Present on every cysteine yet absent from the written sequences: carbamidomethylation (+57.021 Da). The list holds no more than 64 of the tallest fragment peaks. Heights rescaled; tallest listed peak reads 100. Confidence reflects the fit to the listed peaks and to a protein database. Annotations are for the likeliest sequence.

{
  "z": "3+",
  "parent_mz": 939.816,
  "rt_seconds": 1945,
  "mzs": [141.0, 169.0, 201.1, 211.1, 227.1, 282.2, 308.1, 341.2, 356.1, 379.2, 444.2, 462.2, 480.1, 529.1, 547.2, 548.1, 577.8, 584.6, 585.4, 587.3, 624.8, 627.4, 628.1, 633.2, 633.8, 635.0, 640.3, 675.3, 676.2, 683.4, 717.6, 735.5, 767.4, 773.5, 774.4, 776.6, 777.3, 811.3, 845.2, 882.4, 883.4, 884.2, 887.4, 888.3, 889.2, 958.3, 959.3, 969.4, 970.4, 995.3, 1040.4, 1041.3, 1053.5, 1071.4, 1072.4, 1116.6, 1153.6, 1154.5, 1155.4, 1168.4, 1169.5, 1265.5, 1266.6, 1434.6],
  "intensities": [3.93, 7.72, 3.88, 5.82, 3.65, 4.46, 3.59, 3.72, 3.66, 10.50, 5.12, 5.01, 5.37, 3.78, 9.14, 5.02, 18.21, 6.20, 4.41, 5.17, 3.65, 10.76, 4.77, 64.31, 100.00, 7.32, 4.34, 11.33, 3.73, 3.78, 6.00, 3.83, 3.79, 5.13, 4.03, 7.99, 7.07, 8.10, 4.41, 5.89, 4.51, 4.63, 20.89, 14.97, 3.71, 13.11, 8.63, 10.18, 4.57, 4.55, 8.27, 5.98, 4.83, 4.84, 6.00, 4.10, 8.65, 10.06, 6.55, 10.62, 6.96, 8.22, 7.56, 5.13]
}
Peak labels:
547.2,y5
675.3,y6 +Q
887.4,y8 +PD
444.2,y8++
1168.4,y11 +PLA
1265.5,y12 +P
633.8,y12++
717.6,y14++ +PA
201.1,b2 +IS
529.1,y5-H2O
884.2,b9-NH3
1154.5,b12-H2O
958.3,y9 or b10
676.2,y6 13C
888.3,y8 13C
1169.5,y11 13C
1266.6,y12 13C
Putative IDs:
* ISDNADDLGGITVLPAPPLAPDQPSTSR, strong
Calculated monoisotopic mass: 2816.4192 Da
Bond coverage: 7 of 27
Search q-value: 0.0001
From protein: Histone acetyltransferase MOF (mof, O02193)
Location: 432-459
Taxon: Drosophila melanogaster

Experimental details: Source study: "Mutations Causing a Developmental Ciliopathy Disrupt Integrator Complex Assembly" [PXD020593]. The study covers Drosophila melanogaster and Homo sapiens. Sample conditions: strain: S2. Peptides were produced with trypsin as the protease. The spectra were recorded on Orbitrap Fusion. The fragment scans are low resolution (about ±0.5 m/z).